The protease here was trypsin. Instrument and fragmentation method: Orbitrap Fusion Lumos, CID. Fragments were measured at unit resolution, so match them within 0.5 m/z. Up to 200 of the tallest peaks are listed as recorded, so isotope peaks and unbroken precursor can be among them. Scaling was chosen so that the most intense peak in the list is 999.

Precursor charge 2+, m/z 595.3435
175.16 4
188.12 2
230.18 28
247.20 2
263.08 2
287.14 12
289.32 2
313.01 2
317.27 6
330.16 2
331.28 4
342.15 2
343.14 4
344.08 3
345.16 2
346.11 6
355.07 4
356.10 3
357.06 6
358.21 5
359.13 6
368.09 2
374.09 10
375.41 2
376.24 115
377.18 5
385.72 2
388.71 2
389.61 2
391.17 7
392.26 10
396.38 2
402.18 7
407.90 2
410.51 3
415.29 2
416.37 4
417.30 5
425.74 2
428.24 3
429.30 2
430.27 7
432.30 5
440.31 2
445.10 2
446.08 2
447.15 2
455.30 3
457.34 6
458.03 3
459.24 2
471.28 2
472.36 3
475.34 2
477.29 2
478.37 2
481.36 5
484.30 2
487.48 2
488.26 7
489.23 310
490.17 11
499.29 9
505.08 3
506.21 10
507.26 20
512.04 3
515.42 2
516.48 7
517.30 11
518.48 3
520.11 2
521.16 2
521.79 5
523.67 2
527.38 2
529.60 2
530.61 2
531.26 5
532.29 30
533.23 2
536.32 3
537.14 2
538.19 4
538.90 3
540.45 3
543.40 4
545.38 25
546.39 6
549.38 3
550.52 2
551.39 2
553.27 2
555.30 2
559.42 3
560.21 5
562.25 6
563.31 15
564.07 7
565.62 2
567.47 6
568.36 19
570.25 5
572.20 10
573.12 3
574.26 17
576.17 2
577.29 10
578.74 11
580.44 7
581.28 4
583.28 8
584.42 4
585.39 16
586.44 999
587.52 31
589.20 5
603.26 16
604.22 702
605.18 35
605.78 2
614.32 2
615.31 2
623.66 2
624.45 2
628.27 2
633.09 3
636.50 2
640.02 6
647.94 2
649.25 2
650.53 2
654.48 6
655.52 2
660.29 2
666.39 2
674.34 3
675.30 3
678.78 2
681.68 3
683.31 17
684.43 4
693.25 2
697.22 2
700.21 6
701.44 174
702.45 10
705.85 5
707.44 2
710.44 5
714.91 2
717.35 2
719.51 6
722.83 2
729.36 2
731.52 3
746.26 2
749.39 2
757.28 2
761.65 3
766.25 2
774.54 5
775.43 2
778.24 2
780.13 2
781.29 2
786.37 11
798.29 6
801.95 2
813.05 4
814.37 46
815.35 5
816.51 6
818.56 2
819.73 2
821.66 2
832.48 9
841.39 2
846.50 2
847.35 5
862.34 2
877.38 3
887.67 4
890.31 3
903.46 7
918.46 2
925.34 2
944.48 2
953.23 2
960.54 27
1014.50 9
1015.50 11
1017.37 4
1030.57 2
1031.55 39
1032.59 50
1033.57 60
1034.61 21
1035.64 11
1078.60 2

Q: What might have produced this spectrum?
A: [+229.1629]-GSDDPIK[+229.1629] (confident)

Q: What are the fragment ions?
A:
- 376.24: y1
- 377.18: y1 iso1
- 489.23: b3
- 490.17: b3 iso1
- 604.22: b4
- 605.18: b4 iso1
- 701.44: y4
- 702.45: y4 iso1
- 814.37: b6
- 815.35: b6 iso1